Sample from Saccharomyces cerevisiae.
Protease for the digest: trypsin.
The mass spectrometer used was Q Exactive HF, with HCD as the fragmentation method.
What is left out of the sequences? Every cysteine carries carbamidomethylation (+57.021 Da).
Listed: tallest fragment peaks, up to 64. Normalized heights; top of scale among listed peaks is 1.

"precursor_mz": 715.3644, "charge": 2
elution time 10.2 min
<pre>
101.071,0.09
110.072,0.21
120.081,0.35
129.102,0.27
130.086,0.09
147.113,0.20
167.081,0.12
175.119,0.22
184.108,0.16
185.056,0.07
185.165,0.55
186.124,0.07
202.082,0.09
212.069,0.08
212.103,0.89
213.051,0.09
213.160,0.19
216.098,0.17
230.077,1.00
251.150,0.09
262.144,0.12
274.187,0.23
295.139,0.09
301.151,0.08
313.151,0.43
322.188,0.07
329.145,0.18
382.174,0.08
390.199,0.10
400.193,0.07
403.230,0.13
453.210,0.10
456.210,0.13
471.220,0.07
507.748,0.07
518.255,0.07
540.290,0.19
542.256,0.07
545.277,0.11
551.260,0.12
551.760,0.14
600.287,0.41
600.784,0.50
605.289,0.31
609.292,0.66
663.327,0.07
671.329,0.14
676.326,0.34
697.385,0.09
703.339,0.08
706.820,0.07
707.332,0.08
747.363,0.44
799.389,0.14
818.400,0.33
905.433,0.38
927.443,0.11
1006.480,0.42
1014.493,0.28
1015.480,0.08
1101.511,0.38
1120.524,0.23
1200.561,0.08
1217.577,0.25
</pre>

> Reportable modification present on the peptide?
None.

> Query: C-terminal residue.
It is lysine (K).

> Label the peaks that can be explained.
147.113 is y1; 390.199 is y3; 518.255 is y4; 605.289 is y5; 676.326 is y6; 747.363 is y7; 818.400 is y8; 905.433 is y9; 1006.480 is y10; 1120.524 is y11; 1217.577 is y12; 609.292 is y12^2; 213.160 is b2; 129.102 is y1-H2O; 130.086 is y1-NH3; 551.760 is y11-H2O^2; 600.287 is y12-H2O^2; 600.784 is y12-NH3^2; 185.165 is a2; 184.108 is int PN-CO; 212.103 is int PN; 216.098 is int NT; 295.139 is int PNT-H2O; 301.151 is int SAAA; 313.151 is int PNT; 471.220 is int PNTSA; 542.256 is int PNTSAA; 101.071 is imm(Q)

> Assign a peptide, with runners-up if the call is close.
VLPNTSAAASQQDK
Confidence: near certain, 99%

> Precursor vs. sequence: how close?
theoretical_mz=715.3677; error=-4.6 ppm.

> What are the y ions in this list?
y1, y3, y4, y5, y6, y7, y8, y9, y10, y11 and y12.

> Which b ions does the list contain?
b2.

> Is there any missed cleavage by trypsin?
Zero missed sites.